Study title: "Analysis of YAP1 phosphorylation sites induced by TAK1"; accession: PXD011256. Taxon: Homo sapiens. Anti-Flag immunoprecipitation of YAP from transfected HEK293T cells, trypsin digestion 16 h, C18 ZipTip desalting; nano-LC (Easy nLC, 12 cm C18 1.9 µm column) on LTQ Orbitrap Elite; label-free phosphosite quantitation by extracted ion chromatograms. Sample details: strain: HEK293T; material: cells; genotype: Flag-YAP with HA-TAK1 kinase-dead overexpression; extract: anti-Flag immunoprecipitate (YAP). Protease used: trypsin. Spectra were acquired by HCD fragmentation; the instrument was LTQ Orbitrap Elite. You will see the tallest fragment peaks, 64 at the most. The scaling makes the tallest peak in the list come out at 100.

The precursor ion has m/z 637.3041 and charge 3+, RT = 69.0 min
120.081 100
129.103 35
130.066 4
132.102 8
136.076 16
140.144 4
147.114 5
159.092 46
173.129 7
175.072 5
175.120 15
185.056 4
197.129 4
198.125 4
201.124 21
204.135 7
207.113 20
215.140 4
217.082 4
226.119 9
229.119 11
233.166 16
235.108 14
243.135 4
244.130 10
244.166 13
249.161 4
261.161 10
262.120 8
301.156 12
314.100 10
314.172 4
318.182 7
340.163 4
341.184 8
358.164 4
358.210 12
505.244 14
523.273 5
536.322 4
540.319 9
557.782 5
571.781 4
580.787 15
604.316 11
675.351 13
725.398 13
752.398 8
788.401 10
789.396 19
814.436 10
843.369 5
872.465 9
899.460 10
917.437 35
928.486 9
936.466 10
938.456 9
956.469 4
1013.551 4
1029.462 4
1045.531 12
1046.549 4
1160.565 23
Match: DSETDLEALFNAVM(ox)NPK
Posterior probability: 99%
PTMs: oxidation on M14 | Formula: C81H128N20O31S | Calculated mass: 1908.8775 Da | Matched intensity: 40% | Cleavages seen: 8 of 16 | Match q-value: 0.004 | Peptide ends: one end was not made by the enzyme | Order not shown by the fragments: D1-L9
Fragment assignments: 120.081 -> immonium F, 129.103 -> y1-H2O, 147.114 -> y1, 175.072 -> a2, 185.056 -> b2-H2O, 244.166 -> y2, 314.100 -> b3-H2O, 314.172 -> int LEA, 341.184 -> y3-NH3, 358.164 -> int DLE, 358.210 -> y3, 505.244 -> y4, 540.319 -> y5-CH4SO, 604.316 -> y5, 675.351 -> y6, 725.398 -> y7-CH4SO, 789.396 -> y7, 872.465 -> y8-CH4SO, 936.466 -> y8